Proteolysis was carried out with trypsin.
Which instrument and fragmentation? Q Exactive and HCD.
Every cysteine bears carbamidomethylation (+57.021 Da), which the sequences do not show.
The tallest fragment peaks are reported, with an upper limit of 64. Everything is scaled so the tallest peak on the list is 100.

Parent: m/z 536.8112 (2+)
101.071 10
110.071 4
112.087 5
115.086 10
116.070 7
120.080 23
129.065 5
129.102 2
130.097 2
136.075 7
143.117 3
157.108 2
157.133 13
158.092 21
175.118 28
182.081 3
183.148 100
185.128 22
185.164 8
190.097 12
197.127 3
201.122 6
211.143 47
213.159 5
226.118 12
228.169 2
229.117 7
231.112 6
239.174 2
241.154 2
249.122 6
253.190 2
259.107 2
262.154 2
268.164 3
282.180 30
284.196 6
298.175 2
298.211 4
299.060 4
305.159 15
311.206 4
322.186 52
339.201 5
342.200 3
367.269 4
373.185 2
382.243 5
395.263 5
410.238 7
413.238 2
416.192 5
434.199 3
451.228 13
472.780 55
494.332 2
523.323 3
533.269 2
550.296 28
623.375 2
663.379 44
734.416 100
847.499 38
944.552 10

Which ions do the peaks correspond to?
101.071 (a2), 112.087 (imm. R-NH3), 120.080 (imm. F), 129.065 (b2), 157.108 (y1-H2O), 157.133 (internal-LA-CO), 158.092 (y1-NH3), 175.118 (y1), 183.148 (internal-PL-CO), 185.128 (internal-LA), 185.164 (internal-LV-CO), 201.122 (internal-VE-CO), 211.143 (internal-PL), 213.159 (internal-LV), 226.118 (b3), 229.117 (internal-VE), 282.180 (internal-APL), 284.196 (internal-ALV), 298.211 (internal-LAL), 305.159 (y2-NH3), 311.206 (a4), 322.186 (y2), 339.201 (b4), 342.200 (internal-LVE), 382.243 (a5), 395.263 (internal-PLAL), 410.238 (b5), 413.238 (internal-ALVE), 434.199 (y3-NH3), 451.228 (y3), 472.780 (y8^2+), 494.332 (internal-PLALV), 523.323 (b6), 533.269 (y4-NH3), 550.296 (y4), 623.375 (internal-PLALVE), 663.379 (y5), 734.416 (y6), 847.499 (y7), 944.552 (y8)

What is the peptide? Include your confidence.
{"GAPLALVEFR": "almost certain"}

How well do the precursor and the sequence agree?
Using the theoretical m/z of 536.8111, one obtains an error of +0.2 ppm.

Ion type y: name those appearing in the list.
y1, y2, y3, y4, y5, y6, y7 and y8.

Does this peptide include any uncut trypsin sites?
None present.